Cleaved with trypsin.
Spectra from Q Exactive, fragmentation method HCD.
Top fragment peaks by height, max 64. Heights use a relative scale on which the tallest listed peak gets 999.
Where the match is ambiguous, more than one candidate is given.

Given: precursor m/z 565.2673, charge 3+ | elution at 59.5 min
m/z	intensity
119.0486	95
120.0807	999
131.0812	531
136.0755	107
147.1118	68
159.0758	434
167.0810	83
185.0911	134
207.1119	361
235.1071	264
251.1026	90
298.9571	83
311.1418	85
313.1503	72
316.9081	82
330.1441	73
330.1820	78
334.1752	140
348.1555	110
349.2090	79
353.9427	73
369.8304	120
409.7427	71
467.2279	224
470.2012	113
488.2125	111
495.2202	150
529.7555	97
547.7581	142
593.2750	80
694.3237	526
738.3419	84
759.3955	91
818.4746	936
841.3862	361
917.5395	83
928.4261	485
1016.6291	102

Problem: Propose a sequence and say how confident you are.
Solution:
* SAPSYFISFTDETTK, probability 99%

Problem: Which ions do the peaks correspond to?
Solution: 120.0807 (imm(F)), 131.0812 (a2), 136.0755 (imm(Y)), 147.1118 (y1), 159.0758 (b2), 167.0810 (PS-H2O internal), 185.0911 (PS internal), 207.1119 (SF-CO internal), 235.1071 (SF internal), 251.1026 (SY internal), 330.1441 (PSY-H2O internal), 348.1555 (PSY internal), 349.2090 (y3), 488.2125 (b5-H2O), 495.2202 (PSYF internal), 593.2750 (y5), 694.3237 (y6), 841.3862 (y7), 928.4261 (y8)